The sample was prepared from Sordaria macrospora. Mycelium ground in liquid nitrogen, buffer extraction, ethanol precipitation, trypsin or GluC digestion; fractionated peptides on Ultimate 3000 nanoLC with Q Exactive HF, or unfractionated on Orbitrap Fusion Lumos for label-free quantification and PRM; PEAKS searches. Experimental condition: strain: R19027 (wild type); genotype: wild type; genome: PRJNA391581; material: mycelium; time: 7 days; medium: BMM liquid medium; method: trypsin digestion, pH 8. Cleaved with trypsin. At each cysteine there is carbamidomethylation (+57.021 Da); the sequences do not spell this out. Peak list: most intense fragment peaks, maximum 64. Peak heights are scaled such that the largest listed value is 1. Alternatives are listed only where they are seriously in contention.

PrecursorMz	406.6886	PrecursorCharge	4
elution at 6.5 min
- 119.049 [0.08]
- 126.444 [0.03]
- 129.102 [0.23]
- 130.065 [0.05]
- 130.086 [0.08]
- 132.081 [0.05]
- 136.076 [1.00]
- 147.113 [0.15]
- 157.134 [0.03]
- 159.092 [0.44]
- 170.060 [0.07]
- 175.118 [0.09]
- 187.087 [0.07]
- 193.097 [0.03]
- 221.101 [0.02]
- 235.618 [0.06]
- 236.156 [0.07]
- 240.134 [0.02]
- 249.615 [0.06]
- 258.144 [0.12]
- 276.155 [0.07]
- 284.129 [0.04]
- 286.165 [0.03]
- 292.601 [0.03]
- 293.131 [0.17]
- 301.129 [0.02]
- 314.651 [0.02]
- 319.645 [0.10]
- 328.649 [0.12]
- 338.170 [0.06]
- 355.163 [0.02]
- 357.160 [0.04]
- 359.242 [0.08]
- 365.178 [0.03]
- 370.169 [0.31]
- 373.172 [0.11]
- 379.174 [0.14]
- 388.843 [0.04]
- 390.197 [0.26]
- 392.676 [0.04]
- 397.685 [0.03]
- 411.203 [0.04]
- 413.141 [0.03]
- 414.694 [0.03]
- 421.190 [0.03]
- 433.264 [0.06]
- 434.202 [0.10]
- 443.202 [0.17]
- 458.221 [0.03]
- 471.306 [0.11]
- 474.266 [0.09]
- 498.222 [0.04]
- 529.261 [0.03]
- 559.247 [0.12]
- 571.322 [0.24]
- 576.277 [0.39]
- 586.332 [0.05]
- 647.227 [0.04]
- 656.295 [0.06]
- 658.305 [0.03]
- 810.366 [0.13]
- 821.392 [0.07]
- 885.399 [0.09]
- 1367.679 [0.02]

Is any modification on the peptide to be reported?
Yes, as follows: oxidation on M3.

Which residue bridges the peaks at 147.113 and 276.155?
Difference 129.042, in line with glutamate (E) (residue mass 129.043).

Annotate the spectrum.
136.076 imm. Y; 159.092 imm. W; 576.277 y4; 370.169 y5++; 390.197 y3; 129.102 y1-H2O; 443.202 b9++; 293.131 b5++; 147.113 y1; 379.174 b7++; 810.366 b8-H2O; 328.649 b6++; 258.144 y2-H2O; 559.247 y4-NH3; 373.172 y3-NH3; 434.202 y7++; 319.645 b6-H2O++; 885.399 b9; 130.086 y1-NH3; 276.155 y2; 187.087 y3-NH3++; 656.295 b6; 249.615 b4++; 284.129 b5-H2O++; 498.222 b4; 414.694 b8++; 301.129 int WN

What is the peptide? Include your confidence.
RGM[+15.9949]HSATAGYWNEK (high, 99%)
Likely co-fragmented peptide: HM[+15.9949]M[+15.9949]TNPDAIR/3 at m/z 406.52, with 175.118 y1; 359.242 y3; 474.266 y4; 571.322 y5; 647.227 b5